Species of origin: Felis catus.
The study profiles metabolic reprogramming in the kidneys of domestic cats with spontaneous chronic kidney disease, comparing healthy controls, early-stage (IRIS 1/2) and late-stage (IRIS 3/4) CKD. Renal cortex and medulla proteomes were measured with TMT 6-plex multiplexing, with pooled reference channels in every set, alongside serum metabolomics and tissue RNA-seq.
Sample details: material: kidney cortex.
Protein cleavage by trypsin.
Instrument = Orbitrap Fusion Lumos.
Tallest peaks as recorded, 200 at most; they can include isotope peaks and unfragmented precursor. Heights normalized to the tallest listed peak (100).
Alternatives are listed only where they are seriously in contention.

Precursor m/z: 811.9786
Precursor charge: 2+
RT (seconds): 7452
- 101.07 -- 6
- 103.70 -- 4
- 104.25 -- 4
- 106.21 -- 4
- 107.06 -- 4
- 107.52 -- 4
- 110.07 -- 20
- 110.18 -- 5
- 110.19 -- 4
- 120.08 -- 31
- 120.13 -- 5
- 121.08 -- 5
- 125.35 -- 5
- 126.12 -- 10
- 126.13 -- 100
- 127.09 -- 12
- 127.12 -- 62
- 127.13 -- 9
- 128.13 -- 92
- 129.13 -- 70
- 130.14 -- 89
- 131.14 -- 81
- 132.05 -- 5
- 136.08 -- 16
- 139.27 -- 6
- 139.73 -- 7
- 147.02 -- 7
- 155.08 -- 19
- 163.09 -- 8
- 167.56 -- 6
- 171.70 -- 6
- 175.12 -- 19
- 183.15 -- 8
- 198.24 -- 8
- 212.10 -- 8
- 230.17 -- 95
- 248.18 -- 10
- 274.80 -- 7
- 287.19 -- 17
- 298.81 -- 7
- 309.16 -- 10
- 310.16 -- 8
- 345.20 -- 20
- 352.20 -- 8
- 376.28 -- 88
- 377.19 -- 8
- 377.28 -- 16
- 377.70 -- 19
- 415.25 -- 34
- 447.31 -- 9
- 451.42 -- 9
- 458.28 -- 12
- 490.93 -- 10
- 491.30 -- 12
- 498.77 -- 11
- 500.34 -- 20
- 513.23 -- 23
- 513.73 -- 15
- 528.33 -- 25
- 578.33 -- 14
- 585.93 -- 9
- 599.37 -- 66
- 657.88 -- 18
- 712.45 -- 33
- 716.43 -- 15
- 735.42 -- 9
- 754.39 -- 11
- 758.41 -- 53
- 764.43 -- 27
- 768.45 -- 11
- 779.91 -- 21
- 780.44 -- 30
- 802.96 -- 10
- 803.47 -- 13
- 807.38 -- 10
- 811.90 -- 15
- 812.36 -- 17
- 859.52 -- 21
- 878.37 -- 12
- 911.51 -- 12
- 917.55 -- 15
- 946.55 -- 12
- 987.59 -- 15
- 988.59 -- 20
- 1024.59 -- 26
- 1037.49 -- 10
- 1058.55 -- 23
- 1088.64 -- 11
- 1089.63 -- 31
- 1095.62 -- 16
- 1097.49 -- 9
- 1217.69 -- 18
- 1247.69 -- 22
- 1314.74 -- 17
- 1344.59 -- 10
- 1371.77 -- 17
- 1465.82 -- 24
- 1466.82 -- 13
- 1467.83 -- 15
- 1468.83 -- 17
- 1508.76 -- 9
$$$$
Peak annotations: y1 +K[+229.1629] at 376.28, y2 +D at 491.30, y3 +S at 578.33, y5 +SV at 764.43, y6 +F at 911.51, y7 +L at 1024.59, y8 +A at 1095.62, b1 +[+229.1629]-G at 287.19, b2 +Q at 415.25, b3 +L at 528.33, b4 +A at 599.37, b5 +L at 712.45, b6 +F at 859.52, b7 +S at 946.55, b10 +VSD at 1247.69, a3 at 500.34, precursor-NH3++ at 803.47, imm(Q) at 101.07, imm(F) at 120.08, whole tag at 230.17, tag reporter at 126.12, tag reporter at 126.13, tag reporter at 127.12, tag reporter at 127.13, tag reporter at 128.13, tag reporter at 129.13, tag reporter at 130.14, tag reporter at 131.14, imm(F) isotope at 121.08, y1 isotope at 377.28
Suggested sequence: [+229.1629]-GQLALFSVSDK[+229.1629]
Confidence in the match: almost certain
Molecular formula: C68[13C]8H125N15[15N]2O21
Precursor error: -1.1 ppm
Backbone bonds with an ion: 10 of 10
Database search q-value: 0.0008
Precursor neutral mass: 1621.943 Da
Peptide ends: one end was not made by the enzyme
Stretches of unproven order: none